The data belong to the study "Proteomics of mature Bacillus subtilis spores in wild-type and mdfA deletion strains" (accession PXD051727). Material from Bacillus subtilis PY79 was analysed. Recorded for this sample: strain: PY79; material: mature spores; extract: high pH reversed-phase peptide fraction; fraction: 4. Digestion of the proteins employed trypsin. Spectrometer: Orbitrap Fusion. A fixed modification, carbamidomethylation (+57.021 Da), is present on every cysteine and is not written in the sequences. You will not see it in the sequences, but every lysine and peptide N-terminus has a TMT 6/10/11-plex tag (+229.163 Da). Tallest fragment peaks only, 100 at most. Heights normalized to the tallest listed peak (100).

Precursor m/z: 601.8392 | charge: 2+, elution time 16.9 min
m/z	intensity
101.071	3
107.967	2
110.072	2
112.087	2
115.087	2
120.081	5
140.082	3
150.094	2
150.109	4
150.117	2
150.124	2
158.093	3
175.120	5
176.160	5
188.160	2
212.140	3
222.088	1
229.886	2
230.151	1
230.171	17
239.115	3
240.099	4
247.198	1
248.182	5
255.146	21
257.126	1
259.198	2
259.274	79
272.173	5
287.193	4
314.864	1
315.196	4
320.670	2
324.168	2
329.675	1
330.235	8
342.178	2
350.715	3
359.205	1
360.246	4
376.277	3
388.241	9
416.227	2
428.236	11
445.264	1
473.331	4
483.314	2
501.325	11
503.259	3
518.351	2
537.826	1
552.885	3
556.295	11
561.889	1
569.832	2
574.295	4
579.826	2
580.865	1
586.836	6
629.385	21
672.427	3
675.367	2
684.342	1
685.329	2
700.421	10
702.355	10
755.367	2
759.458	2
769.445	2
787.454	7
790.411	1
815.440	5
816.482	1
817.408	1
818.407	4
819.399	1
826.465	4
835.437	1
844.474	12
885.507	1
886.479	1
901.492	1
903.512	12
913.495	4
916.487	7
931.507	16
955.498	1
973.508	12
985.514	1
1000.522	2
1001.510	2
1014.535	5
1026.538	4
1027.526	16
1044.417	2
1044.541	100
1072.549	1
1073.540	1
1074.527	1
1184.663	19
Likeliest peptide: GTIQASGSPR
Chance of being right: 99%
Mods: only the fixed ones
Molecular formula: C47[13C]4H88N15[15N]O17
Calculated mass: 1201.6618 Da
Precursor error: +1.7 ppm
Cleavages seen: 9 of 9
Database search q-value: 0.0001
From protein: Energy-coupling factor transporter ATP-binding protein EcfA2 (ecfAB, P70970)
Protein positions: 209-218
Taxon: Bacillus subtilis
Marked peaks: 255.146: y2-NH3 | 629.385: b4 | 230.171: whole tag | 931.507: b8 | 903.512: a8 | 844.474: b7 | 501.325: b3 | 700.421: b5 | 702.355: y7 | 388.241: b2 | 787.454: b6 | 916.487: y9 | 175.120: y1 | 272.173: y2 | 815.440: y8 | 473.331: a3 | 826.465: b7-H2O | 287.193: b1 | 574.295: y6 | 913.495: b8-H2O | 360.246: a2 | 672.427: a5 | 101.071: imm(Q) | 503.259: y5 | 158.093: y1-NH3 | 259.198: a1 | 416.227: y4 | 759.458: a6 | 685.329: y7-NH3 | 112.087: imm(R-NH3) | 342.178: y3-NH3 | 483.314: b3-H2O | 769.445: b6-H2O | 359.205: y3 | 684.342: y7-H2O | 816.482: a7